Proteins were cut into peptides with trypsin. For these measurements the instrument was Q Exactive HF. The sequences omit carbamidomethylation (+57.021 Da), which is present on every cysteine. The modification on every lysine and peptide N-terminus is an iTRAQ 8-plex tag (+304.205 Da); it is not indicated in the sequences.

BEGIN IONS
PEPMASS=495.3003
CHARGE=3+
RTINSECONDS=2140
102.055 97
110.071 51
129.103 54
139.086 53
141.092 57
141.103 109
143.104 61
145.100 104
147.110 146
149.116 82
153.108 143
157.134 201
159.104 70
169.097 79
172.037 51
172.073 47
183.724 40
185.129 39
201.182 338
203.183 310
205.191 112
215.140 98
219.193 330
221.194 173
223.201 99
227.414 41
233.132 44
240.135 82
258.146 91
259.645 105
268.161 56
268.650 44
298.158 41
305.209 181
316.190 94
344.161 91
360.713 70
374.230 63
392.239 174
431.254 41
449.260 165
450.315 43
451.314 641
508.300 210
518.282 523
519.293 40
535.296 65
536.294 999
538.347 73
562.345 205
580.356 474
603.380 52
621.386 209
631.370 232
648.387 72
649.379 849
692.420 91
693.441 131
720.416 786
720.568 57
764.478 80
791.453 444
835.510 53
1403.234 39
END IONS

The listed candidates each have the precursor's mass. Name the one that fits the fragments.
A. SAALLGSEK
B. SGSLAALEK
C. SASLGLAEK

Answer: B

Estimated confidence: secure, 99%
Interpreted peaks: 536.29 b3, 649.38 b4, 720.42 b5, 451.31 y1, 518.28 b3-18, 580.36 y2, 791.45 b6, 631.37 b4-18, 508.30 a3, 621.39 a4, 562.35 y2-18, 305.21 cleaved tag, 392.24 b1, 449.26 b2, 693.44 y3, 102.06 imm(E), 692.42 a5, 764.48 y4, 374.23 y4-17^2+, 835.51 y5, 431.25 b2-18